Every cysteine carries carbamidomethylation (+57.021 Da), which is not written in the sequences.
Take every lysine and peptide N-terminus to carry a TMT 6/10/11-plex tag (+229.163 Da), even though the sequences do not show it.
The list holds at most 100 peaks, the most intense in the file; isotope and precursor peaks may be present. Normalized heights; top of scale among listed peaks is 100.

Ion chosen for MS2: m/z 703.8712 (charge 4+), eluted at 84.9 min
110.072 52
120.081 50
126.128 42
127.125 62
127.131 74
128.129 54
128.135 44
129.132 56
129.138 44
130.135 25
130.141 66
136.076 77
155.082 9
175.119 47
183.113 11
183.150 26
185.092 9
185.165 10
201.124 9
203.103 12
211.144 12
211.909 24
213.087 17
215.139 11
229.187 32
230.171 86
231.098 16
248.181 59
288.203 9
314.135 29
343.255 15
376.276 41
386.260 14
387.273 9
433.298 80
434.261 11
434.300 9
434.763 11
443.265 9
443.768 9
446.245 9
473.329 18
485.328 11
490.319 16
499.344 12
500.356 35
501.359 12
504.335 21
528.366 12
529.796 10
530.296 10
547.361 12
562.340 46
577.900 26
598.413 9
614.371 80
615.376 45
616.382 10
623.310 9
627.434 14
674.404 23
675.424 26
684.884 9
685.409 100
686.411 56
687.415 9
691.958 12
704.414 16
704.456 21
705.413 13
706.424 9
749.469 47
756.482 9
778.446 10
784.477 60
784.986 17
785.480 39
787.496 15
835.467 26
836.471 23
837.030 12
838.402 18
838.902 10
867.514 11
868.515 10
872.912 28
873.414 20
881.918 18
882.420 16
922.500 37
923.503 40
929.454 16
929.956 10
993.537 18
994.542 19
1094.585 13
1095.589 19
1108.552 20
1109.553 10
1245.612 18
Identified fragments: 376.276: y1 +K; 433.298: y2 +G; 562.340: y3 +E; 675.424: y4 +L; 446.245: b2 +SE; 1108.552: b8; 1245.612: b9 +H; 623.310: b9++; 838.402: b13++; 881.918: b14++ +S; 756.482: y5-H2O; 872.912: b14-H2O++; 929.454: b15-H2O++; 110.072: imm(H); 120.081: imm(F); 136.076: imm(Y); 230.171: whole tag; 126.128: tag reporter; 127.125: tag reporter; 127.131: tag reporter; 128.129: tag reporter; 128.135: tag reporter; 129.132: tag reporter; 129.138: tag reporter; 130.135: tag reporter; 130.141: tag reporter; 434.300: y2 M+1; 838.902: b13++ M+1; 873.414: b14-H2O++ M+1; 882.420: b14++ M+1; 929.956: b15-H2O++ M+1; 1109.553: b8 M+1
Best candidate: SEPFAAFEHPGFESIYVLEGK (confident)
Chemical formula: C127[13C]8H196N26[15N]2O37
Monoisotopic mass: 2811.4525 Da
Mass error: +1.1 ppm
Bond coverage: 9 of 20
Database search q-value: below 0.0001
Protein match: Transcriptional regulator, XRE family with cupin sensor domain (Synpcc7942_2038, Q31LK1)
Measured neutral mass: 2811.456 Da

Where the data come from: Sample: Synechococcus elongatus PCC 7942 = FACHB-805. Acetone precipitation, TFE-assisted reduction/alkylation, trypsin/LysC digestion, C18 StageTip cleanup, TMT labelling and pooling; nanoLC C18 125-min gradient on Q Exactive HF-X, top-15 HCD DDA. Recorded for this sample: strain: PCC 7942; method: TMT labelling, nanoLC-MS/MS Q Exactive HF-X, HCD DDA; mixed conditions: uninduced, 2 h induced, 4 h induced degron system (3 replicates each). Enzymatic digestion was performed using trypsin.